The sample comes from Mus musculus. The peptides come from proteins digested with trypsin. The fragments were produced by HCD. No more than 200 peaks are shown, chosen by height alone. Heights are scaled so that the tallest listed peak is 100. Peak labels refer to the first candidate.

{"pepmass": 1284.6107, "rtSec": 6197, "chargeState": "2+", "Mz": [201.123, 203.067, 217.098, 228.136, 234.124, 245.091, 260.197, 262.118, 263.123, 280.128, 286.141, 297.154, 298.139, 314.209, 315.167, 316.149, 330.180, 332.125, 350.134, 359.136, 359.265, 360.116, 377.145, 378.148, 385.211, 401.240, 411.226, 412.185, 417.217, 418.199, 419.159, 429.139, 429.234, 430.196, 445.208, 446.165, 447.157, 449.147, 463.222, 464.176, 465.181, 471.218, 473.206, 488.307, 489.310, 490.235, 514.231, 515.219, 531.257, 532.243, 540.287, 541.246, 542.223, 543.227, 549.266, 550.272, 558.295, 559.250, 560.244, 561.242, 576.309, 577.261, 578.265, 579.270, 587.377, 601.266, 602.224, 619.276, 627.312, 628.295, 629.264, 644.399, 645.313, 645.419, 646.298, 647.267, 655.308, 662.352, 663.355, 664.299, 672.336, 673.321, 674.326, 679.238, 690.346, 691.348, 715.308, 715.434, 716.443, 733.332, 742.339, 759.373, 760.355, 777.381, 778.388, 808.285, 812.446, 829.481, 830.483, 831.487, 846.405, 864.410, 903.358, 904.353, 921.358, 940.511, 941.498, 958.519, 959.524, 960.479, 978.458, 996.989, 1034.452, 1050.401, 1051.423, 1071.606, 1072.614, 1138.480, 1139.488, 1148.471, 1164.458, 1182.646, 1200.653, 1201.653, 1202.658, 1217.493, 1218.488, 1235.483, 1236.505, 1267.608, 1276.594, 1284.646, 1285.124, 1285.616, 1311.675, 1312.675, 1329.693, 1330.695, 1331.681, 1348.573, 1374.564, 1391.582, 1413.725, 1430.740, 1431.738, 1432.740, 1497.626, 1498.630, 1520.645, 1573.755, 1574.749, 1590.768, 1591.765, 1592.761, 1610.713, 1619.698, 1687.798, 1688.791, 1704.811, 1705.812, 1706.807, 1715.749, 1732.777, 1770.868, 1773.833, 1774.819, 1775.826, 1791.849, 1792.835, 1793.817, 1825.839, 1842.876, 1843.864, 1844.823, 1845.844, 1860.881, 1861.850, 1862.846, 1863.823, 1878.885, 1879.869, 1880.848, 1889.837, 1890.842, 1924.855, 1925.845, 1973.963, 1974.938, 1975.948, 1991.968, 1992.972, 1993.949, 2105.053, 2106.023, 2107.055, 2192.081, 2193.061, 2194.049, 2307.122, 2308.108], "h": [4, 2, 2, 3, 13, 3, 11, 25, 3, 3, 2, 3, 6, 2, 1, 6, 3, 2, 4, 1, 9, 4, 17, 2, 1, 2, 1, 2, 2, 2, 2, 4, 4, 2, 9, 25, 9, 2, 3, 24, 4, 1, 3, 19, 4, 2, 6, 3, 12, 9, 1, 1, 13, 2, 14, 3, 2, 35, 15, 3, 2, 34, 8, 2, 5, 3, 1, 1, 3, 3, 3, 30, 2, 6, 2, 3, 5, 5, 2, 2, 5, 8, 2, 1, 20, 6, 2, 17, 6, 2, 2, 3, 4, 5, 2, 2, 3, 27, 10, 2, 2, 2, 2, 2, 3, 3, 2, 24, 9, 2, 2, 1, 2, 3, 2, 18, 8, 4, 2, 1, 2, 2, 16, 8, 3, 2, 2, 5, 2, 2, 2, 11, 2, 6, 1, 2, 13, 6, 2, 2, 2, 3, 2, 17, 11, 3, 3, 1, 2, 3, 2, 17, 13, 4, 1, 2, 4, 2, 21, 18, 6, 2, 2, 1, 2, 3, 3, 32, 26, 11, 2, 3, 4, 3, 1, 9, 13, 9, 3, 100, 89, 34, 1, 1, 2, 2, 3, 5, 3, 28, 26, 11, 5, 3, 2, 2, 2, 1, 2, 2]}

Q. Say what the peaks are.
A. 260.197 [y2] | 359.265 [y3] | 488.307 [y4] | 587.377 [y5] | 644.399 [y6] | 715.434 [y7] | 829.481 [y8] | 958.519 [y9] | 1071.606 [y10] | 1200.653 [y11] | 1329.693 [y12] | 1430.740 [y13] | 1590.768 [y14] | 1704.811 [y15] | 1791.849 [y16] | 1878.885 [y17] | 1991.968 [y18] | 2105.053 [y19] | 2192.081 [y20] | 2307.122 [y21] | 262.118 [b2] | 377.145 [b3] | 464.176 [b4] | 577.261 [b5] | 690.346 [b6] | 777.381 [b7] | 864.410 [b8] | 978.458 [b9] | 1138.480 [b10] | 1497.626 [b13] | 1610.713 [b14] | 812.446 [y8-NH3] | 940.511 [y9-H2O] | 941.498 [y9-NH3] | 1182.646 [y11-H2O] | 1311.675 [y12-H2O] | 1312.675 [y12-NH3] | 1413.725 [y13-NH3] | 1573.755 [y14-NH3] | 1687.798 [y15-NH3] | 1773.833 [y16-H2O] | 1774.819 [y16-NH3] | 1860.881 [y17-H2O] | 1861.850 [y17-NH3] | 1973.963 [y18-H2O] | 1974.938 [y18-NH3] | 245.091 [b2-NH3] | 359.136 [b3-H2O] | 360.116 [b3-NH3] | 446.165 [b4-H2O] | 447.157 [b4-NH3] | 559.250 [b5-H2O] | 560.244 [b5-NH3] | 672.336 [b6-H2O] | 673.321 [b6-NH3] | 759.373 [b7-H2O] | 760.355 [b7-NH3] | 846.405 [b8-H2O] | 234.124 [a2] | 549.266 [a5] | 662.352 [a6] | 201.123 [internal-SL] | 203.067 [internal-DS] | 228.136 [internal-AGV] | 286.141 [internal-GVE] | 298.139 [internal-DSL-H2O] | 314.209 [internal-SLI] | 316.149 [internal-DSL] | 332.125 [internal-FDS-H2O] | 350.134 [internal-FDS] | 385.211 [internal-GVEV] | 401.240 [internal-SLIS] | 429.234 [internal-DSLI] | 449.147 [internal-SSNC(+57.02)] | 463.222 [internal-FDSL] | 263.123 [b2 13C] | 378.148 [b3 13C] | 465.181 [b4 13C] | 489.310 [y4 13C] | 550.272 [a5 13C] | 561.242 [b5-NH3 13C] | 578.265 [b5 13C] | 579.270 [b5 13C2] | 663.355 [a6 13C] | 674.326 [b6-NH3 13C] | 691.348 [b6 13C] | 716.443 [y7 13C] | 778.388 [b7 13C] | 830.483 [y8 13C] | 831.487 [y8 13C2] | 959.524 [y9 13C] | 1072.614 [y10 13C] | 1139.488 [b10 13C] | 1201.653 [y11 13C] | 1202.658 [y11 13C2] | 1330.695 [y12 13C] | 1431.738 [y13 13C] | 1432.740 [y13 13C2] | 1498.630 [b13 13C] | 1574.749 [y14-NH3 13C] | 1591.765 [y14 13C] | 1592.761 [y14 13C2] | 1688.791 [y15-NH3 13C] | 1705.812 [y15 13C] | 1706.807 [y15 13C2] | 1775.826 [y16-NH3 13C] | 1862.846 [y17-NH3 13C] | 1975.948 [y18-NH3 13C] | 1992.972 [y18 13C] | 2308.108 [y21 13C]

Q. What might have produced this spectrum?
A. NFDSLISSNC(+57.02)TEELENAGVEVLK
Estimated probability: 99%
Also possible: n/a